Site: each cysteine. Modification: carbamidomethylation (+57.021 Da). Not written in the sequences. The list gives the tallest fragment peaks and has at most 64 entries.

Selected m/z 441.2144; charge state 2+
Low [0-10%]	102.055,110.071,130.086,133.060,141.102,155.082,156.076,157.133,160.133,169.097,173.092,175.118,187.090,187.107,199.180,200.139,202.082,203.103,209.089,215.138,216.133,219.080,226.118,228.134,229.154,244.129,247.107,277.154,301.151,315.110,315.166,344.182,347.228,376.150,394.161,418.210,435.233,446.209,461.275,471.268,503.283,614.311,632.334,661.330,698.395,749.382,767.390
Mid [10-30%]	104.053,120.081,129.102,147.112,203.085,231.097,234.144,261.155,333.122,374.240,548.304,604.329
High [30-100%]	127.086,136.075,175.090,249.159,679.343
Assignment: AMM(ox)ANLSK
Confidence in the match: secure, 99%
Competing matches: nothing close
Error: -0.5 ppm; Share of listed intensity explained: 31%; Backbone bonds with an ion: 5 of 7; Neutral mass: 880.414 Da
Annotated peaks:
147.112	y1
234.144	y2
347.228	y3
461.275	y4
679.343	y6
203.085	b2
129.102	y1-H2O
130.086	y1-NH3
216.133	y2-H2O
661.330	y6-H2O
175.090	a2
315.166	int. NLS
333.122	int. M(ox)AN
446.209	int. M(ox)ANL
104.053	immonium M

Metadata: Cleaved with trypsin. Instrument = Q Exactive.